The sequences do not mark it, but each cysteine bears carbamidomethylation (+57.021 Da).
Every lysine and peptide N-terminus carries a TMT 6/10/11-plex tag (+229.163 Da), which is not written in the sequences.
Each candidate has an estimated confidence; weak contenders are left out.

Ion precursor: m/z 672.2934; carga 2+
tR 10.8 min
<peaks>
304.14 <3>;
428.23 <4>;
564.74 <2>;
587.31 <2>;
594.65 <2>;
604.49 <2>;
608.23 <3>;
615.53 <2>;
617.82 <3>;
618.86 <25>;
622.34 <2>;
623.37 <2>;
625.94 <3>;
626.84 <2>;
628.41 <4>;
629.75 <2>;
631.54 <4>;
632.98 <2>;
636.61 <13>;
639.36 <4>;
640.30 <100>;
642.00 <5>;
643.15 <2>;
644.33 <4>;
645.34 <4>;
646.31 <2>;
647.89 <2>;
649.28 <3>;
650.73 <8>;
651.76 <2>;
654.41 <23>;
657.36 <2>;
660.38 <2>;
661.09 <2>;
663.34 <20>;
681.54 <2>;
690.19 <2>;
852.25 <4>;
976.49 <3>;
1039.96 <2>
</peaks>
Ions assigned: 304.14 [y2 +ER], 852.25 [y7], 663.34 [prec-H2O(2+)]
Plausible peptides:
1. M[Oxidation]DACSTEER | fairly high
Formula: C48[13C]4H87N14[15N]O22S2; Mass error: +2.0 ppm; Bond coverage: 2 of 8; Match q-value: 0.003; Source protein: Secretagogin (SCGN, O76038); Residues: 190-198; Taxon: Homo sapiens; Order not fixed by the main ion series: M1-D2, A3-E7, E8-R9

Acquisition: The sample was taken from Homo sapiens. The sample was digested using trypsin. The spectra come from Orbitrap Fusion, and fragmentation was by CID. Expect fragment mass errors of up to 0.5 m/z.